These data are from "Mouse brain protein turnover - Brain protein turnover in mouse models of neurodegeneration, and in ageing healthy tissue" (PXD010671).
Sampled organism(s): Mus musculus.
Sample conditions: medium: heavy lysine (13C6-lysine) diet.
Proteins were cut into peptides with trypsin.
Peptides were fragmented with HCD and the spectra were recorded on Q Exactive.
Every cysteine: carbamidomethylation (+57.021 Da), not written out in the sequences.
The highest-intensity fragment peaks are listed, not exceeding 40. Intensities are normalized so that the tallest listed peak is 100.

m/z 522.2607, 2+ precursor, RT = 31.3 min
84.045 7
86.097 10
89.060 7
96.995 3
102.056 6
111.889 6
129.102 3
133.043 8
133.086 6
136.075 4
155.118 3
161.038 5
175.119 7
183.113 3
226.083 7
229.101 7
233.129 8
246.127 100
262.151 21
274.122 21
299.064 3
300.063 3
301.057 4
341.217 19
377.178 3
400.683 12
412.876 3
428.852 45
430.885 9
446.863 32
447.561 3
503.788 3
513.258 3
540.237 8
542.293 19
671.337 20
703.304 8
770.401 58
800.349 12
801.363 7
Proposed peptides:
1) CIVESGGPPK (very strong, 99%)
Formula: C44H74N12O15S
Precursor error: -4.7 ppm
Intensity explained: 57%
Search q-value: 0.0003
From protein: Neogenin (Neo1, P97798)
Species: Mus musculus
Precursor neutral mass: 1042.507 Da
Fragment matches:
84.045 7 Imm-E-H2O
86.097 10 Imm-L/I
89.060 7 n/a
96.995 3 n/a
102.056 6 Imm-E
111.889 6 n/a
129.102 3 y1-H2O
133.043 8 a1
133.086 6 n/a
136.075 4 n/a
155.118 3 n/a
161.038 5 n/a
175.119 7 n/a
183.113 3 n/a
226.083 7 n/a
229.101 7 n/a
233.129 8 n/a
246.127 100 a2
262.151 21 n/a
274.122 21 b2
299.064 3 n/a
300.063 3 n/a
301.057 4 n/a
341.217 19 y3
377.178 3 n/a
400.683 12 n/a
412.876 3 n/a
428.852 45 n/a
430.885 9 n/a
446.863 32 n/a
447.561 3 n/a
503.788 3 n/a
513.258 3 precursor-H2O++
540.237 8 n/a
542.293 19 y6
671.337 20 y7
703.304 8 b7
770.401 58 y8
800.349 12 b8
801.363 7 n/a